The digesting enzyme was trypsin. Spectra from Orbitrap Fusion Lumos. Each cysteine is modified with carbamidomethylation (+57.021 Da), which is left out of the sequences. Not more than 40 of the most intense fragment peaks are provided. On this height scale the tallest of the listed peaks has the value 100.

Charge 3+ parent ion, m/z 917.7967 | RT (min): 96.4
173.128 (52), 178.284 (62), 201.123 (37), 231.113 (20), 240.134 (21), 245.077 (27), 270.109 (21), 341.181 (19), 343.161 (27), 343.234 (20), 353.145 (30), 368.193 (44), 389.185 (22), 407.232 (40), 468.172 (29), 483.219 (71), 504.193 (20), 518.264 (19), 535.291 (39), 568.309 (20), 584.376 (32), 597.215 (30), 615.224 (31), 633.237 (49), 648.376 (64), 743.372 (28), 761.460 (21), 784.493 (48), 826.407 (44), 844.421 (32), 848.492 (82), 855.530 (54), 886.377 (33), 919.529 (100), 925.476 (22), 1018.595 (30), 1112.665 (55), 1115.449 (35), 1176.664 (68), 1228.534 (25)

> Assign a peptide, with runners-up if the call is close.
EASTDEPGVNDLFTVGTVASILQM[Oxidation]LK
Probability: 0.99
Lower-ranked matches: none

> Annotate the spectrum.
407.232 -> y3, 535.291 -> y4, 648.376 -> y5, 761.460 -> y6, 848.492 -> y7, 919.529 -> y8, 1018.595 -> y9, 1176.664 -> y11, 504.193 -> b5, 633.237 -> b6, 886.377 -> b9, 1115.449 -> b11, 1228.534 -> b12, 343.234 -> y3-CH4SO, 518.264 -> y4-NH3, 584.376 -> y5-CH4SO, 784.493 -> y7-CH4SO, 855.530 -> y8-CH4SO, 1112.665 -> y11-CH4SO, 270.109 -> b3-H2O, 615.224 -> b6-H2O, 173.128 -> TV-CO internal, 201.123 -> TV internal, 245.077 -> DE internal, 343.161 -> NDL internal, 368.193 -> PGVN internal, 389.185 -> LQM[Oxidation] internal, 483.219 -> PGVND internal

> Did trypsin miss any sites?
Zero missed sites.